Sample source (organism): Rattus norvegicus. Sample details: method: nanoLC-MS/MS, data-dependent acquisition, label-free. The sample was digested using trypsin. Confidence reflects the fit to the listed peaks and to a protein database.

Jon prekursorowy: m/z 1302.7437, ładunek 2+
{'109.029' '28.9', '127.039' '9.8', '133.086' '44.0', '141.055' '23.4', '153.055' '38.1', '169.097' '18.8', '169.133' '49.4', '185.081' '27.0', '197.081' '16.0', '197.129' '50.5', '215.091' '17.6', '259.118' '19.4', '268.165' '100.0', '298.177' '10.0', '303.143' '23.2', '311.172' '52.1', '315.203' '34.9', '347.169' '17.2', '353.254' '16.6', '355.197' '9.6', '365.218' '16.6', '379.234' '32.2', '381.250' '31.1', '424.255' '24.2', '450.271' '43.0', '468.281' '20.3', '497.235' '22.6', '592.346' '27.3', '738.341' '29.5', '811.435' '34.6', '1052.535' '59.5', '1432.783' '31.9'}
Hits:
1. SLPVALPAPVNLPAVLPGSPGLNDPAK 60%
Observed mass: 2603.473 Da
Assigned peaks:
{'109.029' '28.9' [unassigned], '127.039' '9.8' [unassigned], '133.086' '44.0' [unassigned], '141.055' '23.4' [unassigned], '153.055' '38.1' [unassigned], '169.097' '18.8' [unassigned], '169.133' '49.4' [unassigned], '185.081' '27.0' [unassigned], '197.081' '16.0' [unassigned], '197.129' '50.5' [unassigned], '215.091' '17.6' [unassigned], '259.118' '19.4' [unassigned], '268.165' '100.0' [internal PVA], '298.177' '10.0' [b3+], '303.143' '23.2' [unassigned], '311.172' '52.1' [internal PVN], '315.203' '34.9' [y3+], '347.169' '17.2' [unassigned], '353.254' '16.6' [unassigned], '355.197' '9.6' [internal LPGS], '365.218' '16.6' [internal PAPV], '379.234' '32.2' [b4-H2O+], '381.250' '31.1' [internal LPVA], '424.255' '24.2' [internal PVNL], '450.271' '43.0' [b5-H2O+], '468.281' '20.3' [b5+], '497.235' '22.6' [internal PGLND], '592.346' '27.3' [internal PAPVNL], '738.341' '29.5' [unassigned], '811.435' '34.6' [y8+], '1052.535' '59.5' [y11+], '1432.783' '31.9' [y15+]}